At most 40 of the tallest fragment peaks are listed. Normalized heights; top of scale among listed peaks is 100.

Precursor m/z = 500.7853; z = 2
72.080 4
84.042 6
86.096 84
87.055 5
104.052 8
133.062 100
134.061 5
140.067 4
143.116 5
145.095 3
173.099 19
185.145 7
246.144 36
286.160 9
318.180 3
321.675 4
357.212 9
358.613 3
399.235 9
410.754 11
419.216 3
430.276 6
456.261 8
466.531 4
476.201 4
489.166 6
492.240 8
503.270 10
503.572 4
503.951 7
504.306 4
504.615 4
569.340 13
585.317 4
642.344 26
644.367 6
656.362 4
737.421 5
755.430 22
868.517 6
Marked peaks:
y1 +N 133.062
y2 +I 246.144
y6 644.367
b4 357.212
b7 +VDA 642.344
b8 +I 755.430
b9 +I 868.517
b8-H2O 737.421
a2 145.095
immonium V 72.080
immonium L/I 86.096
immonium N 87.055
Top candidate: TAIAVDAIIN (60%)

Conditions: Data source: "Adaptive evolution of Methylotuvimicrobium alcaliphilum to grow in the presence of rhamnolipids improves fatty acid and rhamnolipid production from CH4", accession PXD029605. The sample comes from Methylotuvimicrobium alcaliphilum 20Z. Experimental condition: material: cells; medium: Pi medium with methane. Proteolysis: trypsin. Instrument used: 6550 iFunnel Q-TOF LC/MS.